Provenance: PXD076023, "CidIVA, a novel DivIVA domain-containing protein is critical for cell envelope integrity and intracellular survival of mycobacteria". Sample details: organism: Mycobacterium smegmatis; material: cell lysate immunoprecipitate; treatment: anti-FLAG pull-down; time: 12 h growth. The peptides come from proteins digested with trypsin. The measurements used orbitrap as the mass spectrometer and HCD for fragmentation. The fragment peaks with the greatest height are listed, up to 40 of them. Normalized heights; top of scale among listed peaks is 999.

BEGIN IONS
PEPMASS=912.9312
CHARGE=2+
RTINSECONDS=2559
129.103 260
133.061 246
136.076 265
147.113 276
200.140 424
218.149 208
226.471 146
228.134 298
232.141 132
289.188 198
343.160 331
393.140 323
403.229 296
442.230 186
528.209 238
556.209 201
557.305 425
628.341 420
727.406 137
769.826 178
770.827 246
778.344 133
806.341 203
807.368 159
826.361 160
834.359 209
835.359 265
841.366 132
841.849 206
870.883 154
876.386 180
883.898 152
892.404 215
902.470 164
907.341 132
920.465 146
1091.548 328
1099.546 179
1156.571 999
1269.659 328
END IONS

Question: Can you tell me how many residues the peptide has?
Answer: Residues: 16.

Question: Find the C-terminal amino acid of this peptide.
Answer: It is arginine (R).

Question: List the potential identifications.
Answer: YDNYIGGEWVAPVEGR
Estimated probability: 0.99

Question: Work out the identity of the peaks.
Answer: 1156.571 y11, 557.305 y5, 628.341 y6, 1269.659 y12, 393.140 b3, 228.134 internal IGG, 136.076 imm. Y, 528.209 a4, 556.209 b4, 1099.546 y10, 727.406 y7, 232.141 y2